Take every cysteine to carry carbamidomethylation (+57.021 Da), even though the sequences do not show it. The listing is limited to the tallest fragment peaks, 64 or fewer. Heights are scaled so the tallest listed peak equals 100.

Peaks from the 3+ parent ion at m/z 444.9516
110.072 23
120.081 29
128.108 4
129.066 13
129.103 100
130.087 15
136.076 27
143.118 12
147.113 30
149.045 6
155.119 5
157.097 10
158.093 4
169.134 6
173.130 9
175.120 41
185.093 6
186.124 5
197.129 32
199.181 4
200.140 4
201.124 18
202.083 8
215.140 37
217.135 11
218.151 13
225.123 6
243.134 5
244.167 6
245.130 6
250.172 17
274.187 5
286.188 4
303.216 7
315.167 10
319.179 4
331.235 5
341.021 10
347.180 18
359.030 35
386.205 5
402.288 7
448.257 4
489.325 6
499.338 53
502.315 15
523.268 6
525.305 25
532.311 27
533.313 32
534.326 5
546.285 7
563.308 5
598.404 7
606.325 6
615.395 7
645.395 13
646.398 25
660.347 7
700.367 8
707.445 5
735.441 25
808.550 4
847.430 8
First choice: KGPELPLVPVKR (almost certain)
Chemical formula: C62H109N17O15; Share of listed intensity explained: 22%; Cleavages seen: 7 of 11; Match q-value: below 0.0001; Taxon: Homo sapiens
Peak labels: 158.093 is y(1)-NH3; 175.120 is y(1); 186.124 is b(2); 250.172 is y(4) 2+; 286.188 is y(2)-NH3; 303.216 is y(2); 402.288 is y(3); 499.338 is y(4); 525.305 is b(5); 598.404 is y(5); 707.445 is a(7); 735.441 is b(7); 808.550 is y(7)

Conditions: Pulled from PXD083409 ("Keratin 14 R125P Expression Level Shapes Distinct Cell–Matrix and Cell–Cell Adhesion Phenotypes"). In terms of species, the sample is from Homo sapiens. The sample: material: integrin adhesion complexes from keratinocytes; time: 72 h culture; extract: DTBP-crosslinked integrin adhesion complex isolation, in-gel trypsin digestion. Cleavage enzyme: trypsin. The experiment used Q Exactive HF as its mass spectrometer.